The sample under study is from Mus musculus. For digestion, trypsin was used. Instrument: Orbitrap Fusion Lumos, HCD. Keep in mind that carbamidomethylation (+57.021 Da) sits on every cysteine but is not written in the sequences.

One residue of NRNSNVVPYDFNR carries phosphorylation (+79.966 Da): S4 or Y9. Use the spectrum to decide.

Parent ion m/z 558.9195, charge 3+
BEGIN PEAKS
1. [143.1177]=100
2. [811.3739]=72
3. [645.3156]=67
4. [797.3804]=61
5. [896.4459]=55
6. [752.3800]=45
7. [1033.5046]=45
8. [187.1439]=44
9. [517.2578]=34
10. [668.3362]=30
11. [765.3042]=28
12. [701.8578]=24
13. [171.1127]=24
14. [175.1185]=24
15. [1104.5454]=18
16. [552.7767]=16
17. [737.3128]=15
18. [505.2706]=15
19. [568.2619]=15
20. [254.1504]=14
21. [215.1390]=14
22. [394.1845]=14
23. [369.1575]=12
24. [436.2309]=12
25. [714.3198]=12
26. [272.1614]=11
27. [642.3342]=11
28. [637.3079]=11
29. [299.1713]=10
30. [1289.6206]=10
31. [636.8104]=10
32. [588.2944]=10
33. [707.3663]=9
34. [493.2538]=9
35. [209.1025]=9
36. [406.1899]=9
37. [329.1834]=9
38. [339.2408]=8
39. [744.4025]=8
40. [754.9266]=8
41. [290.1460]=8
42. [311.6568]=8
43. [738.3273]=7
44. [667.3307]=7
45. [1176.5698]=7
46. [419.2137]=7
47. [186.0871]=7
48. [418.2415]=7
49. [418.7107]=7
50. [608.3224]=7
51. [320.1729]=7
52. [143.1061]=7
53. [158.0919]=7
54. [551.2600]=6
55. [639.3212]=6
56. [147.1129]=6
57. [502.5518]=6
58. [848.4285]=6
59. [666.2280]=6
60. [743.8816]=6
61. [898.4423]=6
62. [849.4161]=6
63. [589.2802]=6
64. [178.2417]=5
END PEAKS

Judged by y5 at 714.3198, b6 at 765.3042 and y6 at 811.3739, the fit is to S4 and not to Y9. Position of the modification: S4. Written out: NRNS[Phospho]NVVPYDFNR.

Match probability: 0.99
Matched peaks: {"y1-NH3": 158.09, "y1": 175.12, "y6++": 406.19, "y3": 436.23, "y4": 551.26, "b5-H3PO4": 568.26, "b6-H3PO4": 667.33, "y5": 714.32, "a6": 737.31, "b6": 765.30, "y6": 811.37}
Looks chimeric with: GITINAAHVEYSTAAR (3+, m/z 558.63): b2 171.11, b3 272.16, y4 418.24, y5 505.27, y6 668.34, y7 797.38, y8 896.45, y9 1033.50, y10 1104.55, y12 1289.62